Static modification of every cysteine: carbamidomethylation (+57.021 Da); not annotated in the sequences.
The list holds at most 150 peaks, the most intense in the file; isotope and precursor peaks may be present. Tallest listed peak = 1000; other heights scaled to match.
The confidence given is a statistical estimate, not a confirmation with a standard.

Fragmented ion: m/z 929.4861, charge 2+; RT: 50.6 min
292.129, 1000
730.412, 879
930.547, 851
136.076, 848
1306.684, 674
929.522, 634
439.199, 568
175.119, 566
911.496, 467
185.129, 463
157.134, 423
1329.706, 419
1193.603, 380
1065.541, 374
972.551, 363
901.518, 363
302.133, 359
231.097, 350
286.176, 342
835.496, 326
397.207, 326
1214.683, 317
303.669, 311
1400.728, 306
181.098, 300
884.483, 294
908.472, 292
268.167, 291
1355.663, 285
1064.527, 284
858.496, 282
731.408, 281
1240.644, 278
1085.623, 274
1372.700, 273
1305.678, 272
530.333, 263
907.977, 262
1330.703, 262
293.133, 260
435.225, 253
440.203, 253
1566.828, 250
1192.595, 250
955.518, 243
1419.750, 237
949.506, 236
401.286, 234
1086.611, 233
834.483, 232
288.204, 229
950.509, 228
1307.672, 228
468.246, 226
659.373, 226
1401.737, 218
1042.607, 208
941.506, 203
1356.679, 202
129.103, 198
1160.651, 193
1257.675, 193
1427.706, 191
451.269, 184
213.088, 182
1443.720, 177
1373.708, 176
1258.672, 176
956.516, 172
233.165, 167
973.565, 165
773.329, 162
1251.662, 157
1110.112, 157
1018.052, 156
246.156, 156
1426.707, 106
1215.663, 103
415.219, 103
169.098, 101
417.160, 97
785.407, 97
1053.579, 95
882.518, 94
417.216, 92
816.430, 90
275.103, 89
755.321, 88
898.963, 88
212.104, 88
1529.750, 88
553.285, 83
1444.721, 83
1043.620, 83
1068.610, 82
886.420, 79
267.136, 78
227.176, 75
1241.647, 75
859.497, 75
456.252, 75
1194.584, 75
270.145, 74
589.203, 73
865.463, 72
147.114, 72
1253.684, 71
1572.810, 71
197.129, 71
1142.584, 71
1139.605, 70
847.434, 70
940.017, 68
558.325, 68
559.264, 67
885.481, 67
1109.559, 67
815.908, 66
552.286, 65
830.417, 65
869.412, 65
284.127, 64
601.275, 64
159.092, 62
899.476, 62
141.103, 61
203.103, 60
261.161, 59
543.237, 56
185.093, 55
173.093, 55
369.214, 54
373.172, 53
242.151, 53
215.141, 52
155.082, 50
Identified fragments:
175.119 → y1+
288.204 → y2+
401.286 → y3+
530.333 → y4+
659.373 → y5+
730.412 → y6+
901.518 → y7+
972.551 → y8+
1085.623 → y9+
1257.675 → y11+
1372.700 → y12+
1443.720 → y13+
1572.810 → y14+
185.129 → b2+
286.176 → b3+
415.219 → b4+
601.275 → b6+
773.329 → b8+
886.420 → b9+
884.483 → y7-NH3+
955.518 → y8-NH3+
1068.610 → y9-NH3+
1240.644 → y11-NH3+
1355.663 → y12-NH3+
1426.707 → y13-NH3+
268.167 → b3-H2O+
397.207 → b4-H2O+
468.246 → b5-H2O+
755.321 → b8-H2O+
157.134 → a2+
284.127 → internal TEA-H2O
302.133 → internal TEA
417.160 → internal TEAD
885.481 → y7-NH3+ 13C
956.516 → y8-NH3+ 13C
1241.647 → y11-NH3+ 13C
1258.672 → y11+ 13C
1373.708 → y12+ 13C
1444.721 → y13+ 13C
Putative IDs:
* ALTEADGDLAK[Carbamyl]AEELLR [90%]
Precursor mass error: +5.2 ppm; Matched intensity: 33%; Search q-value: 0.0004; Neutral mass: 1856.958 Da; Order not shown by the fragments: A1-L2, G7-D8

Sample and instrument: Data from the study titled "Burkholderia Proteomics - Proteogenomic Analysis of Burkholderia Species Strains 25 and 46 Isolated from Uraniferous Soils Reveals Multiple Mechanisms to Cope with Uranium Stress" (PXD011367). Origin (species): Burkholderia sp. H5.7(2011). Sample details: strain: SRS-46; genome: SAMN08567954; material: cells; treatment: uranyl nitrate; dose: 1000 µM uranium; time: 1 day; medium: 4 M medium with 0.04% yeast extract. Protein cleavage by trypsin. Data acquired on Q Exactive.